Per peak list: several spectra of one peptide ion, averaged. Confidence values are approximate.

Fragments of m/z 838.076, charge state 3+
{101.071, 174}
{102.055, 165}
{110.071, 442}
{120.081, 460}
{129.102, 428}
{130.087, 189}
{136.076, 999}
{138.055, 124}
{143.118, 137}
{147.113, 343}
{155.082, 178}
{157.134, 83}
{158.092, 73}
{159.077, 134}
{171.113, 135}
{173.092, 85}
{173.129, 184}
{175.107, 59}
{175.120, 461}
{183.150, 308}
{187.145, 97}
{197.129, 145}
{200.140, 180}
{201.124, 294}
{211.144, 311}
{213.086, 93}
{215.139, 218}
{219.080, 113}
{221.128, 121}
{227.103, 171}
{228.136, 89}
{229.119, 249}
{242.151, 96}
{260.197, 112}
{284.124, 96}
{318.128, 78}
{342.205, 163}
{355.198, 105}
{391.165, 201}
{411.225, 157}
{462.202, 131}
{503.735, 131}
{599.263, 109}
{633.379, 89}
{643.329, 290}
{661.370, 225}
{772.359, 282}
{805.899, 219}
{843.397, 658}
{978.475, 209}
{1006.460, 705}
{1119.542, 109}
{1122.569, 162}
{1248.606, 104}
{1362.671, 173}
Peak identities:
immonium Q	101.071
immonium E	102.055
immonium H	110.071
immonium Y	136.076
y2-CH4SO+	159.077
y4+	391.165
internal PLAE	411.225
y5+	462.202
b9++	503.735
y6+	599.263
internal PLAELH	661.370
b7+	772.359
b8+	843.397
a9+	978.475
b9+	1006.460
b10+	1119.542
y11+	1122.569
b11+	1248.606
Ranked matches:
  RQVSGDEAYLEAAPLAELHAPAGM(+15.99)	high, 90%
Mods: oxidation on M24
Elemental formula: C108H170N30O37S
Monoisotopic mass: 2511.2064 Da
Bond coverage: 9 of 23

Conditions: The material is from Escherichia coli. The fragments were produced by HCD.